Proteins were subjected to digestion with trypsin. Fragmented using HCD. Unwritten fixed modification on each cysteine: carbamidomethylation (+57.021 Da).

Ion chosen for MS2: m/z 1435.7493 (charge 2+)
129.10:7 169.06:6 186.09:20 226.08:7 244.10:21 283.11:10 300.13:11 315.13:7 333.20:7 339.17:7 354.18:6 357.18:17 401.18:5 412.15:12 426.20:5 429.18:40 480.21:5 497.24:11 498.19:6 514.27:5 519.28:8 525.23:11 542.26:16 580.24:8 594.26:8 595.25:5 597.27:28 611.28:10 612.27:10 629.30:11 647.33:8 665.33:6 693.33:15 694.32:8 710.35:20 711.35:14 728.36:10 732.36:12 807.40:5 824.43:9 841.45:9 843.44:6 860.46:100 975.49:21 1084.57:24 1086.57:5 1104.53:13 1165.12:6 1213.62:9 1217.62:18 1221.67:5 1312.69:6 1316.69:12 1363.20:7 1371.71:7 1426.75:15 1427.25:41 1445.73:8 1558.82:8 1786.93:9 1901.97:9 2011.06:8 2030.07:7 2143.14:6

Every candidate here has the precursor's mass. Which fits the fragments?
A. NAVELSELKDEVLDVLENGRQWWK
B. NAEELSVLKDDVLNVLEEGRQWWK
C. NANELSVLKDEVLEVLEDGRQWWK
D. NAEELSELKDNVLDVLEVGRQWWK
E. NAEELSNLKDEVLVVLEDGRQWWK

C; NANELSVLKDEVLEVLEDGRQWWK.

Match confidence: firm, 99%
Fragment ions: 129.10 (y1-H2O), 169.06 (b2-NH3), 186.09 (b2), 226.08 (NE-H2O internal), 244.10 (NE internal), 283.11 (b3-NH3), 300.13 (b3), 315.13 (ANE internal), 333.20 (y2), 339.17 (NEL-H2O internal), 357.18 (NEL internal), 401.18 (a4), 412.15 (b4-NH3), 429.18 (b4), 514.27 (a5), 519.28 (y3), 525.23 (b5-NH3), 542.26 (b5), 611.28 (b6-H2O), 612.27 (b6-NH3), 629.30 (b6), 647.33 (y4), 710.35 (b7-H2O), 728.36 (b7), 824.43 (b8-NH3), 841.45 (b8), 843.44 (y6-NH3), 860.46 (y6), 975.49 (y7), 1084.57 (b10), 1104.53 (y8), 1165.12 (y19^2), 1213.62 (b11), 1217.62 (y9), 1221.67 (y20^2), 1312.69 (b12), 1316.69 (y10), 1426.75 (p-H2O^2), 1427.25 (p-NH3^2), 1445.73 (y11), 1558.82 (y12), 1786.93 (y14), 1901.97 (y15), 2030.07 (y16), 2143.14 (y17)